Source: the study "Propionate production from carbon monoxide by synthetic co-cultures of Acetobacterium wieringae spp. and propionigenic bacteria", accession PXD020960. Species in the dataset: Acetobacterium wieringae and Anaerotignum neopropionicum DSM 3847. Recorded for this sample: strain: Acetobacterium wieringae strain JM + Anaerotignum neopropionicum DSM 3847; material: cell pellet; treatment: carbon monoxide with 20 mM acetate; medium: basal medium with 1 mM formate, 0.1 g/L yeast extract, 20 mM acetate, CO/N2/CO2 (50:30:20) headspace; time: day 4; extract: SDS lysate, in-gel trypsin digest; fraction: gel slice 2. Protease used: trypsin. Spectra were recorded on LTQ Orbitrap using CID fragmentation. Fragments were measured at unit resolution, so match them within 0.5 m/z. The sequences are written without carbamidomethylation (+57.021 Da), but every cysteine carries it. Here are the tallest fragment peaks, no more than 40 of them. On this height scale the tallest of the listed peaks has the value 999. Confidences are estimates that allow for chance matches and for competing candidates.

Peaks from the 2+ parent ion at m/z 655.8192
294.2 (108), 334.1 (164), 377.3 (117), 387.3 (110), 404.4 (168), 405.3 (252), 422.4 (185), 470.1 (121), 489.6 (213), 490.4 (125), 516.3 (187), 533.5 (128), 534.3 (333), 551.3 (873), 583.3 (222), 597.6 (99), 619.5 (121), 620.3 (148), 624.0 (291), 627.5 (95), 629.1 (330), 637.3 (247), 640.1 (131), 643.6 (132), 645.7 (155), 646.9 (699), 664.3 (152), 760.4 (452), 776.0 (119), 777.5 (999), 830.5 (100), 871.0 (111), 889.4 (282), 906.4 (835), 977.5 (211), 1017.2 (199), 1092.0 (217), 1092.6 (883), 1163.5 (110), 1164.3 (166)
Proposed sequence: AM[Oxidation]DAEIIEQFK
How sure: very high, 99%
Other candidates: none
Modifications: oxidation on M2 | Chemical formula: C57H91N13O20S | Calculated monoisotopic mass: 1309.6224 Da | Mass error: +1.1 ppm | Explained intensity: 62% | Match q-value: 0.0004 | From protein: 2,3-diketo-L-gulonate-binding periplasmic protein YiaO (yiaO_4, A0A136WDE6) | Position in protein: 294-304 | Species: Anaerotignum neopropionicum | Precursor neutral mass: 1309.624 Da | Residues the ladder does not order: F10-K11
Fragment ions:
294.2 108 y2
334.1 164 b3
377.3 117 n/a
387.3 110 n/a
404.4 168 n/a
405.3 252 y3-NH3 or b4
422.4 185 n/a
470.1 121 n/a
489.6 213 y8²⁺
490.4 125 n/a
516.3 187 n/a
533.5 128 n/a
534.3 333 b5 or y4-NH3
551.3 873 y4
583.3 222 n/a
597.6 99 n/a
619.5 121 n/a
620.3 148 y10²⁺
624.0 291 n/a
627.5 95 n/a
629.1 330 n/a
637.3 247 n/a
640.1 131 n/a
643.6 132 n/a
645.7 155 n/a
646.9 699 prec-H2O²⁺
664.3 152 y5
760.4 452 b7
776.0 119 n/a
777.5 999 y6
830.5 100 n/a
871.0 111 n/a
889.4 282 b8
906.4 835 y7
977.5 211 y8
1017.2 199 n/a
1092.0 217 n/a
1092.6 883 y9
1163.5 110 n/a
1164.3 166 n/a